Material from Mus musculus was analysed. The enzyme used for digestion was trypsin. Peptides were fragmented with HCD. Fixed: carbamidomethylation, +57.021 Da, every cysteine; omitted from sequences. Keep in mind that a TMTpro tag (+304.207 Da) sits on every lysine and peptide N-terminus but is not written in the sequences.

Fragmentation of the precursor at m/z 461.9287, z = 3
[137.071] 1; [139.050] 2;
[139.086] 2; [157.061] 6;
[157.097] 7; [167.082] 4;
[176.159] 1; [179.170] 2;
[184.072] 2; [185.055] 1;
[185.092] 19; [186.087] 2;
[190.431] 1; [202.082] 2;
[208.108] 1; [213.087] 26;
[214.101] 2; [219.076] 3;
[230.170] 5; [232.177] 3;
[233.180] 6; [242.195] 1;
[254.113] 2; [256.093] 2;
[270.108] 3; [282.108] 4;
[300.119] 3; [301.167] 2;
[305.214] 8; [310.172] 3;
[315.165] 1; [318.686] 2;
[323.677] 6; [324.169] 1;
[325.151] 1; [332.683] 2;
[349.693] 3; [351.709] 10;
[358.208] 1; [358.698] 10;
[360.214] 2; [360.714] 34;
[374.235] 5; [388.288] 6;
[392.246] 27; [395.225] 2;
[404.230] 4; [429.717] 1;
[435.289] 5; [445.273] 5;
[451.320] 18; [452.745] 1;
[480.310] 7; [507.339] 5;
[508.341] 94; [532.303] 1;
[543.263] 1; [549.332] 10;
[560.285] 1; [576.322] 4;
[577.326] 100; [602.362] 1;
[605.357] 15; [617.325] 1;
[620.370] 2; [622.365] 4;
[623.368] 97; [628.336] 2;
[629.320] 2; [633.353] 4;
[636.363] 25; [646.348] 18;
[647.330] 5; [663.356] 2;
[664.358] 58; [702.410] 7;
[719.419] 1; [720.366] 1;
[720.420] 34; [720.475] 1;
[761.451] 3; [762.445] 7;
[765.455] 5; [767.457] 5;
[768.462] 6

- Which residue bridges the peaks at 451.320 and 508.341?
  Measured gap 57.021 versus residue mass 57.021: a match to glycine (G).

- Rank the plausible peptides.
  {"SANSPDGK": "99%"}

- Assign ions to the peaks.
  - 451.32: y1
- 508.34: y2
- 623.37: y3
- 720.42: y4
- 360.71: y4(2+)
- 404.23: y5(2+)
- 392.25: b1
- 577.33: b3
- 664.36: b4
- 605.36: y3-18
- 702.41: y4-18
- 351.71: y4-18(2+)
- 395.23: y5-18(2+)
- 445.27: b2-18
- 646.35: b4-18
- 647.33: b4-17
- 435.29: a2
- 549.33: a3
- 636.36: a4
- 157.10: internal SP-28
- 167.08: internal SP-18
- 184.07: internal NS-18
- 185.09: internal SP
- 186.09: internal AN
- 202.08: internal NS
- 213.09: internal PD
- 270.11: internal PDG
- 282.11: internal SPD-18
- 300.12: internal SPD
- 305.21: whole tag

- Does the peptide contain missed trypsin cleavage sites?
  No missed cleavages.

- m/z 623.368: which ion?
  What appears at m/z 623.368 is y3, namely the last 3 residues (DGK), charge 1+.

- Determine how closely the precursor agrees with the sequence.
  Expected m/z 461.9290; deviation -0.6 ppm.

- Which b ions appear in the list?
  b1, b3 and b4.